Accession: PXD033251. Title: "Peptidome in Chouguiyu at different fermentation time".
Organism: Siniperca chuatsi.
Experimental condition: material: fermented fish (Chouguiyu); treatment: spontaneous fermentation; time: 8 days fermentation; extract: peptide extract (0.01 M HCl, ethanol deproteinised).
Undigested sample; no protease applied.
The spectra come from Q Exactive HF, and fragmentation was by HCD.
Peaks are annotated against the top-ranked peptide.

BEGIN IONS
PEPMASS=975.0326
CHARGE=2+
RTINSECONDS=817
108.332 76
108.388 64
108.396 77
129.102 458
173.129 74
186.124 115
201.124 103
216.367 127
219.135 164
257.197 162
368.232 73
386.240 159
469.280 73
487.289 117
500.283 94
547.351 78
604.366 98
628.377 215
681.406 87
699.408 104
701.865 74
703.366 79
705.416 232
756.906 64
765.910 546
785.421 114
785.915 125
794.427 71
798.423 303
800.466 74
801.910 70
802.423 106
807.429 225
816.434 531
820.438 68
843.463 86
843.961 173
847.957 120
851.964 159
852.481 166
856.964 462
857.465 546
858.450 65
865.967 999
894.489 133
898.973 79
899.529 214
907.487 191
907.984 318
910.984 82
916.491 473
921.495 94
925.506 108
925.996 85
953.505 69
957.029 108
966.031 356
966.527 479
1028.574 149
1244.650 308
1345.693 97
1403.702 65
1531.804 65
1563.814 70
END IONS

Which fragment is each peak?
186.12 is internal-GK | 201.12 is y2-H2O | 219.14 is y2 | 257.20 is b2 | 368.23 is b3-H2O | 386.24 is b3 | 500.28 is b5 | 547.35 is y5 | 604.37 is y6 | 628.38 is b6 | 681.41 is b7-H2O | 699.41 is b7 | 701.87 is b14++ | 705.42 is y7 | 756.91 is b15-H2O++ | 765.91 is b15++ | 800.47 is b8 | 802.42 is y8-H2O | 807.43 is b16-H2O++ | 816.43 is b16++ | 820.44 is y8 | 856.96 is b17-H2O++ | 857.47 is b17-H2O++ isotope | 865.97 is b17++ | 899.53 is b9 | 907.49 is b18-H2O++ | 907.98 is b18-NH3++ | 910.98 is y18++ | 916.49 is b18++ | 921.50 is y9 | 966.03 is precursor-H2O++ | 966.53 is precursor-NH3++ | 1028.57 is b10 | 1244.65 is b12 | 1345.69 is b13 | 1563.81 is y16

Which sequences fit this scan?
KKEGGKATVETDTGKTVTV
Match probability: 99%

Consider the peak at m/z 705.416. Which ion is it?
m/z 705.416 is assigned as y7, that is, the last 7 residues (TGKTVTV), charge 1+.